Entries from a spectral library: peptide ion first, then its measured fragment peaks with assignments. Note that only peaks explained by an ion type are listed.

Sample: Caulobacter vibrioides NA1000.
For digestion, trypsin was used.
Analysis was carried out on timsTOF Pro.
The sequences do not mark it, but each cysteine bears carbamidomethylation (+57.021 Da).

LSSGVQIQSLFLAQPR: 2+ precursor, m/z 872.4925
270.146 (25) b3-H2O
272.167 (25) y2
345.178 (14) b4
400.228 (14) y3
426.227 (32) b5-H2O
444.243 (21) b5
555.278 (14) b6-NH3
572.315 (44) b6
584.354 (21) y5
685.394 (28) b7
731.424 (78) y6
844.498 (29) y7
931.539 (59) y8
1059.594 (80) y9
1743.979 (100) precursor
Posterior probability: 99%

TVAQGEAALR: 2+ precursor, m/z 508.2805
258.107 (5) int(GEA)
272.157 (4) b3
363.693 (5) y7-H2O²⁺
408.222 (4) y8²⁺
413.248 (4) y4-NH3
430.276 (18) y4
559.320 (14) y5
616.344 (80) y6
727.374 (25) y7-NH3
744.403 (31) y7
815.441 (100) y8
Posterior probability: 99%

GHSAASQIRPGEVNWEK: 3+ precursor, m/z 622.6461
282.118 (1) b3
1191.586 (1) b12
1404.697 (2) b14
1442.735 (2) y12
1513.776 (3) y13
1584.816 (5) y14
1590.770 (1) b15
1653.838 (1) y15-H2O
1671.844 (18) y15
1719.815 (2) b16
1865.926 (100) precursor
Posterior probability: 99%

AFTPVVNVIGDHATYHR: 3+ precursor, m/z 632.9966
214.119 (5) int(VN)
296.197 (5) int(PVV)
312.181 (6) y2
320.161 (14) b3
410.242 (4) int(PVVN)
509.308 (16) int(PVVNV)
576.290 (10) y4
622.390 (6) int(PVVNVI)
647.325 (14) y5
682.345 (4) y12-H2O²⁺
682.841 (5) y12-NH3²⁺
691.352 (32) y12²⁺
784.385 (22) y6
899.415 (7) y7
956.435 (30) y8
1069.520 (38) y9
1168.585 (10) y10
1282.634 (35) y11
1462.756 (3) y13-H2O
1480.765 (27) y13
1559.795 (8) y14-H2O
1577.819 (100) y14
1660.859 (47) y15-H2O
1678.871 (89) y15
Posterior probability: 99%

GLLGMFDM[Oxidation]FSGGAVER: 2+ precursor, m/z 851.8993
304.158 (11) y2
403.230 (5) y3
472.261 (10) b5
474.269 (6) y4
588.313 (26) y6
619.328 (5) b6
675.345 (28) y7
681.790 (8) y12²⁺
734.357 (4) b7
822.412 (26) y8
843.397 (9) precursor-NH3²⁺
969.449 (15) y9
1028.458 (5) b9
1084.481 (10) y10
1231.540 (15) y11
1419.612 (21) y13
1532.702 (40) y14
1702.797 (100) precursor
Posterior probability: 99%

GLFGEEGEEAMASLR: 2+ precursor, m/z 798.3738
334.139 (15) int(FGE)
375.202 (28) b4
375.237 (52) y3
446.270 (64) y4
463.182 (26) int(FGEE)
476.250 (10) a5
482.239 (17) y9²⁺
504.252 (13) b5
577.313 (46) y5
605.293 (14) a6
611.276 (17) y11²⁺
615.276 (24) b6-H2O
633.292 (27) b6
648.346 (47) y6
777.395 (44) y7
906.427 (20) y8
963.456 (100) y9
1092.507 (69) y10
1221.548 (14) y11
1278.554 (12) y12
1425.639 (96) y13
Posterior probability: 99%